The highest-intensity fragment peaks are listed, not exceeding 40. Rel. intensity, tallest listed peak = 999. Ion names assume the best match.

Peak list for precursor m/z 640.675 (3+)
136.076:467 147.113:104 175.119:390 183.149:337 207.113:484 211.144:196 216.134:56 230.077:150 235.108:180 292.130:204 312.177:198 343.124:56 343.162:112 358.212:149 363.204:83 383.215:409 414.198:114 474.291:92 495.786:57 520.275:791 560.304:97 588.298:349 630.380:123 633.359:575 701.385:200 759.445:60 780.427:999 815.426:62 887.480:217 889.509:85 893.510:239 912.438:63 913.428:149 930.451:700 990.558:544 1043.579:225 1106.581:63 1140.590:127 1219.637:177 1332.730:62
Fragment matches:
175.119  y_1 +R
312.177  y_2 +H
383.215  y_3 +A
520.275  y_4 +H
633.359  y_5 +I
780.427  y_6 +F
893.510  y_7 +I
990.558  y_8 +P
495.786  y_8++
1219.637  y_10 +ND
216.134  b_2 +KS
588.298  b_6
701.385  b_7 +I
815.426  b_8 +N
930.451  b_9 +D
1140.590  b_11 +PI
414.198  b_4-H2O
912.438  b_9-H2O
913.428  b_9-NH3
560.304  a_6
183.149  int. PI-CO
211.144  int. PI
230.077  int. ND
343.162  int. IND
358.212  int. PIF
Proposed sequence: KSESGVINDPIFIHAHR
Est. probability: 99%
Elemental formula: C85H134N26O25
Calculated monoisotopic mass: 1919.0013 Da
Matched intensity: 74%
Backbone bonds with an ion: 12 of 16
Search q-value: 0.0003
Protein match: Inosine-5'-monophosphate dehydrogenase (guaB, P56088)
Position in protein: 87-103
Protein's organism: Helicobacter pylori
Observed mass: 1919.003 Da
Order taken from the database: K1-S2, E3-V6
Likely also present: AYGVEQGVEVVK/2 at m/z 639.34, with y_1 147.113, b_2 235.108, b_3 292.130, y_4 474.291, y_6 630.380, y_8 887.480, y_10 1043.579

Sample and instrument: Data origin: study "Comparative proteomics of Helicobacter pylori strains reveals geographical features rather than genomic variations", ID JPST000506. Bacterial cell lysates digested with trypsin, with phosphopeptide analysis; LC-MS/MS on Q Exactive and TripleTOF 5600 instruments. Recorded for this sample: organism: Helicobacter pylori. Protease for the digest: trypsin.